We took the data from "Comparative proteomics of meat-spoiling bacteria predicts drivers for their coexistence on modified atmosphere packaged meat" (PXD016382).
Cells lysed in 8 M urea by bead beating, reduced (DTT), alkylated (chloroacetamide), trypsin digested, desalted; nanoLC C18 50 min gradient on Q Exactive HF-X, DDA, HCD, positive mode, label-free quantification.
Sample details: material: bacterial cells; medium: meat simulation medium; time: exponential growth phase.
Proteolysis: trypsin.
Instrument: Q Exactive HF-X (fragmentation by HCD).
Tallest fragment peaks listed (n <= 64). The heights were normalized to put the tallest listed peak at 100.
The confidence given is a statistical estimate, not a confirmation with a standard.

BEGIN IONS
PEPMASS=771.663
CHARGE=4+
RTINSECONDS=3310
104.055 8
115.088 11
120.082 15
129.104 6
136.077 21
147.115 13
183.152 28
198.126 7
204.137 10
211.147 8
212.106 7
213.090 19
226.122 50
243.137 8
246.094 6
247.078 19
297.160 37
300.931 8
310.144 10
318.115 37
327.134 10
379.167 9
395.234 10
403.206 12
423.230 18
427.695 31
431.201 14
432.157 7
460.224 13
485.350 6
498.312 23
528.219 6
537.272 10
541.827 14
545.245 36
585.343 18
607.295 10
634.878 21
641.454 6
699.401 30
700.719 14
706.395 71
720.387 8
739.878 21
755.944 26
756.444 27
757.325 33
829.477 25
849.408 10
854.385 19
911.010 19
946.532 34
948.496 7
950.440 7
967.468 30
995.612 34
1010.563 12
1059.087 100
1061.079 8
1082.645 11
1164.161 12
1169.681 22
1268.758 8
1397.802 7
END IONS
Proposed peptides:
  MDAINPDPIPQAYFLEVSSPGAERPLKK (0.99)
Chemical formula: C139H219N35O42S | Theoretical neutral mass: 3082.5798 Da | Protein match: Ribosome maturation factor RimP (rimP, A0AAW9JNE5) | Location: 63-90 | Species: Carnobacterium maltaromaticum | Order not shown by the fragments: M1-D2, P6-D7, P20-E23, P25-K27
Labelled peaks: 104.06 [imm M]; 120.08 [imm F]; 129.10 [y1-H2O]; 136.08 [imm Y]; 147.12 [y1]; 183.15 [internal-PI-CO]; 198.13 [internal-PQ-CO]; 211.15 [internal-PI]; 212.11 [internal-NP]; 213.09 [internal-PD]; 226.12 [internal-PQ]; 243.14 [internal-LE]; 247.08 [b2]; 297.16 [internal-PQA]; 310.14 [internal-PDP]; 318.12 [b3]; 327.13 [internal-NPD]; 403.21 [a4]; 423.23 [internal-PDPI]; 431.20 [b4]; 460.22 [internal-PQAY]; 485.35 [y4]; 498.31 [y9++]; 528.22 [b5-NH3]; 541.83 [y10++]; 545.25 [b5]; 585.34 [y11++]; 607.30 [internal-PQAYF]; 634.88 [y12++]; 641.45 [y5]; 699.40 [y13++]; 706.40 [y19+++]; 755.94 [y14++]; 756.44 [y14++ M+1]; 757.33 [b7]; 829.48 [y15++]; 854.39 [b8]; 911.01 [y16++]; 946.53 [y17++]; 950.44 [b9-NH3]; 967.47 [b9]; 995.61 [y9]; 1010.56 [y18++]; 1059.09 [y19++]; 1082.65 [y10]; 1164.16 [y21++]; 1169.68 [y11]; 1268.76 [y12]; 1397.80 [y13]